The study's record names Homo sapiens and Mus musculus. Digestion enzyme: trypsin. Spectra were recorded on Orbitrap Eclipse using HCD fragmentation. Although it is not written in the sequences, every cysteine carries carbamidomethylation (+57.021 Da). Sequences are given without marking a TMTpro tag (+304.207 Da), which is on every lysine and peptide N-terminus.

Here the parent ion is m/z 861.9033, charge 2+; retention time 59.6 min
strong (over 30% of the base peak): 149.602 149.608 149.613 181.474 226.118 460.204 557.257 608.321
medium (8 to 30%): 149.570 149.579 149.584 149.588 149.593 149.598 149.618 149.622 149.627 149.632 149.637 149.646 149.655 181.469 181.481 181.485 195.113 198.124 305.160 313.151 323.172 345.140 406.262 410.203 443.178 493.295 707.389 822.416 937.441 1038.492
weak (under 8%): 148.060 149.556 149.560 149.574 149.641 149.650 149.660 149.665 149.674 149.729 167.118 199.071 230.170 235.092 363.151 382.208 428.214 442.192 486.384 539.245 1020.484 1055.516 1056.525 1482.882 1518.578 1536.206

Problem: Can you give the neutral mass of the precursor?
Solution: With 1.00728 as the proton mass, (m/z − 1.00728) × 2 = 1721.792 Da.

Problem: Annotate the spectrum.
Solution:
y1	148.060
y2	235.092
y3	363.151
y4	460.204
y5	557.257
b1	406.262
b2	493.295
b3	608.321
b4	707.389
b5	822.416
b6	937.441
b7	1038.492
y3-18	345.140
y4-18	442.192
y4-17	443.178
y5-18	539.245
b7-18	1020.484
int. PQS	313.151
int. QPP	323.172
int. PPQS	410.203

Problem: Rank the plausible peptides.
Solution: TSDVN(+0.98)DTQPPQSE
Chance of being right: 0.99

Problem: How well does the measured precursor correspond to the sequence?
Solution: Theoretical m/z = 861.9031, thus error = +0.2 ppm.

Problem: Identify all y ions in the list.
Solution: y1, y2, y3, y4 and y5.